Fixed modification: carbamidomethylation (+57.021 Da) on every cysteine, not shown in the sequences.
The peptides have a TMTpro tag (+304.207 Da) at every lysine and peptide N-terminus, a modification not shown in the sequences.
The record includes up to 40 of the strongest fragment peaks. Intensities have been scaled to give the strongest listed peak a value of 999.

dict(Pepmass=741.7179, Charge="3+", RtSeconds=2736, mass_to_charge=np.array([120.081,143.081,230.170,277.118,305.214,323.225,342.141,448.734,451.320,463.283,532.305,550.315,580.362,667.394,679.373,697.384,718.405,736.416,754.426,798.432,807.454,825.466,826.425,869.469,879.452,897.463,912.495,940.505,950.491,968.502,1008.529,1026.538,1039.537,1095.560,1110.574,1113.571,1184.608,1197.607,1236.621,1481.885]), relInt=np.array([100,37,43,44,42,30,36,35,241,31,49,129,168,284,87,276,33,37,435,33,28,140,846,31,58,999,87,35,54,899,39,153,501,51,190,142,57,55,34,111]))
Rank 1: GTSFEAAAASGGSASSEK (very strong, 99%)
Theoretical neutral mass: 2222.1312 Da | Precursor mass error: +0.3 ppm | Share of listed intensity explained: 96% | Bond coverage: 15 of 17 | Organism: Rattus norvegicus | Measured neutral mass: 2222.132 Da | Stretches of unproven order: G1-T2
Fragment ions:
mz,ion
120.081,imm(F)
143.081,int AA
277.118,int FE
305.214,cleaved tag
451.320,y1
463.283,b2
532.305,b3-H2O
550.315,b3
580.362,y2
667.394,y3
679.373,b4-H2O
697.384,b4
736.416,y4-H2O
754.426,y4
798.432,a5
807.454,y5-H2O
825.466,y5
826.425,b5
869.469,a6
879.452,b6-H2O
897.463,b6
912.495,y6
940.505,a7
950.491,b7-H2O
968.502,b7
1008.529,y8-H2O
1026.538,y8
1039.537,b8
1095.560,y9-H2O
1110.574,b9
1113.571,y9
1184.608,y10
1197.607,b10
1236.621,b11-H2O

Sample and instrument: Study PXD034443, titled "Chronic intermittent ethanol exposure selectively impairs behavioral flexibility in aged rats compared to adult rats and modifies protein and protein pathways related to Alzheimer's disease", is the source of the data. The sample is from Rattus norvegicus. The proteins underwent trypsin digestion. MS instrument: Q Exactive HF.